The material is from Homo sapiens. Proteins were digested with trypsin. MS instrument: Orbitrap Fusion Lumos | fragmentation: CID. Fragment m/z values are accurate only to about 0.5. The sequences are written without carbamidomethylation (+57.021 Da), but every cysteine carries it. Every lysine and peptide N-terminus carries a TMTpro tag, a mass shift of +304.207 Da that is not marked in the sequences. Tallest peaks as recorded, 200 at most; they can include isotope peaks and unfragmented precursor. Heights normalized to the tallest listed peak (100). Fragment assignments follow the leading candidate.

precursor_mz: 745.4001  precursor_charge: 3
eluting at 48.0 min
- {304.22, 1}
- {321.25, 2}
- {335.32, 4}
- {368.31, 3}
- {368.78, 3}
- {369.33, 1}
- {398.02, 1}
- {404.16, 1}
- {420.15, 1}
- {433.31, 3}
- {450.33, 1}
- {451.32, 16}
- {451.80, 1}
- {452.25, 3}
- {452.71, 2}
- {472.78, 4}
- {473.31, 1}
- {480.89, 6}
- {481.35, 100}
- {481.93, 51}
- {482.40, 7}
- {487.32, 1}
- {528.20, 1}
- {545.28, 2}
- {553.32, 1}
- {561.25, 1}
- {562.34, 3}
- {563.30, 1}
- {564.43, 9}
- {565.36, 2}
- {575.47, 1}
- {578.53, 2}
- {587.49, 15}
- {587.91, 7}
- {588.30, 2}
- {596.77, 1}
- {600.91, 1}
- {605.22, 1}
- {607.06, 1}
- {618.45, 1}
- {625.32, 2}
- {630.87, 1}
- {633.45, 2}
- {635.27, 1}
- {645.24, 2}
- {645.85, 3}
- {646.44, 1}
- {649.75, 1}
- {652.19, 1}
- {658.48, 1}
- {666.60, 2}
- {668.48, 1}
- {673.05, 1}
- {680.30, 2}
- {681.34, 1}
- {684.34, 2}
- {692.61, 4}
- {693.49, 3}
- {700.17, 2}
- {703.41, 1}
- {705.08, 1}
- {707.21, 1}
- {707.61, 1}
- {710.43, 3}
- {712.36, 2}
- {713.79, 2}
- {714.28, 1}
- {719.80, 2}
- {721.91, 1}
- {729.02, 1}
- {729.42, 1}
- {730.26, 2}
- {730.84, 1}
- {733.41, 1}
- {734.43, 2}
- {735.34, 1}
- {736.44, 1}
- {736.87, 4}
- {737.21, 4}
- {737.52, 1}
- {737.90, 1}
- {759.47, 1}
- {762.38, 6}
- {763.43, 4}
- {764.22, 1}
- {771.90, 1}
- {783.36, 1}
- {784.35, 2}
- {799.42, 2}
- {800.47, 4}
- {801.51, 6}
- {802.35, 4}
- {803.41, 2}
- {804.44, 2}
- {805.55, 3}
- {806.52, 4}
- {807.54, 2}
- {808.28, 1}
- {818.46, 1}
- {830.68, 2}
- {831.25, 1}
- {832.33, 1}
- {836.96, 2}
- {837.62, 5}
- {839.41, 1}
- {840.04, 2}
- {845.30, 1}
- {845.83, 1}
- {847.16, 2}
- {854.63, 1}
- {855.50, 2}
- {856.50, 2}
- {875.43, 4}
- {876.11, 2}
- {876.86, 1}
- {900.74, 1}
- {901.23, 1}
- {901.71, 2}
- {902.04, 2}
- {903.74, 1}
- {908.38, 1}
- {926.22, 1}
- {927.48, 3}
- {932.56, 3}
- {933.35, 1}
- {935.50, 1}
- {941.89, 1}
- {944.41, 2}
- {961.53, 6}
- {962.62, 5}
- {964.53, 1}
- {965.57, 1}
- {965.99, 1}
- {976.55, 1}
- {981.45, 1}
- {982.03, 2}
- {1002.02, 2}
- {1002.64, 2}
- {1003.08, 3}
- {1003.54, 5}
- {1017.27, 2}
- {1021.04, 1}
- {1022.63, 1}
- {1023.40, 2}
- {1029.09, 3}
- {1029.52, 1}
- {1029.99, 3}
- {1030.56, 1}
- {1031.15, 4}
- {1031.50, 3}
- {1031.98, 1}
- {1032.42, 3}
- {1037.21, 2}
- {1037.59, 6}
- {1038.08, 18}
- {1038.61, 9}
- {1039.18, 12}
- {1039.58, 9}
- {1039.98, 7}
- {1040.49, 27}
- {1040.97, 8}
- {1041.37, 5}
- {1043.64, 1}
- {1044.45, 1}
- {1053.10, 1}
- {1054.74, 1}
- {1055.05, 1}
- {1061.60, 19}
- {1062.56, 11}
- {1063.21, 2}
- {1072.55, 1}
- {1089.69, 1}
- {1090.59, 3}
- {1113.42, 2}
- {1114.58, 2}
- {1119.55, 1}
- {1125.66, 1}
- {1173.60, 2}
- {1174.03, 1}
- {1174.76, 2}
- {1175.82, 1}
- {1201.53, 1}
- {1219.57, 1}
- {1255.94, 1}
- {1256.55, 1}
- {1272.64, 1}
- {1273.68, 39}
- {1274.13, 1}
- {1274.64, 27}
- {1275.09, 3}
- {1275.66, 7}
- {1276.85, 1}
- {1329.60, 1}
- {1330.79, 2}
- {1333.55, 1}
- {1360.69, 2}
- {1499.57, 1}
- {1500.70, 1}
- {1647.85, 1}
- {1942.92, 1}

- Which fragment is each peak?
  368.31 y3++, 433.31 b1, 481.35 y5++, 545.28 b2-NH3, 562.34 b2, 563.30 b2 isotope, 587.49 y7++, 736.87 y10++, 762.38 b4, 763.43 b4 isotope, 801.51 y11++, 875.43 b5, 901.71 y13++, 932.56 b6, 961.53 y5, 1061.60 b7, 1062.56 b7 isotope, 1273.68 b9

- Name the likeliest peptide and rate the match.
  QEAELGEPDPEQKR (confidence 99%)

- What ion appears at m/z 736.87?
  The identity of the m/z 736.87 peak is y10++: the last 10 residues (LGEPDPEQKR), charge 2+.

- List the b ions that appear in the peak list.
  b1, b2, b4, b5, b6, b7 and b9.